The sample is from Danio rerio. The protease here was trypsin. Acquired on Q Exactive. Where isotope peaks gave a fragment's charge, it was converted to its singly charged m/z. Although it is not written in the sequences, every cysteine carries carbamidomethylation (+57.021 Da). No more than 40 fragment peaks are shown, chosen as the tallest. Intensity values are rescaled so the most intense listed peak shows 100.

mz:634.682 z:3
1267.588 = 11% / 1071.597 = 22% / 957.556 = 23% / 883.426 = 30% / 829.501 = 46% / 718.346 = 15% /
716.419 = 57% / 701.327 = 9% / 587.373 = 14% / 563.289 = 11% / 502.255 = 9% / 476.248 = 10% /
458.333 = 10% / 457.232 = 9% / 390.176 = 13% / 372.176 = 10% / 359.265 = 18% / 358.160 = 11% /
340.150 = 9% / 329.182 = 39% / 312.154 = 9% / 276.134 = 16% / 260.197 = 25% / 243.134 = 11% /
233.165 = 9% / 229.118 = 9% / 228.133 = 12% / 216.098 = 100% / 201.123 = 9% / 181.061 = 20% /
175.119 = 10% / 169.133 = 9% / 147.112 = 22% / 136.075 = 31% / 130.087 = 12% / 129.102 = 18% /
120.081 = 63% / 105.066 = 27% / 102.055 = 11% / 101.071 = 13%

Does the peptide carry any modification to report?
No modifications to list.

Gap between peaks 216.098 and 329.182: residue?
Gap: 113.084 | Match: leucine or isoleucine (L/I) | Residue mass: 113.084

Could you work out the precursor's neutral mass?
1901.024 Da [(m/z − 1.00728) × 3].

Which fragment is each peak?
y1 147.11
y2 260.20
y3 359.27
y4 458.33
y5 587.37
y6 716.42
y7 829.50
y9 957.56
y10 1071.60
b2 216.10
b3 329.18
b4 476.25
b6 718.35
y1-H2O 129.10
y1-NH3 130.09
b3-NH3 312.15
b6-NH3 701.33
int(EV-CO) 201.12
int(NL) 228.13
int(EV) 229.12
int(IE) 243.13
int(FQ) 276.13
int(EEV-H2O) 340.15
int(EEV) 358.16
int(IEE) 372.18
int(FQN) 390.18
int(EEVV) 457.23
imm Q 101.07
imm E 102.06
imm F 120.08

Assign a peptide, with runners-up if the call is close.
SQIFQNLNGAIEEVVLK [confident, 99%]

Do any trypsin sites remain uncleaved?
None were missed.

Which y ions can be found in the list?
y1, y2, y3, y4, y5, y6, y7, y9 and y10.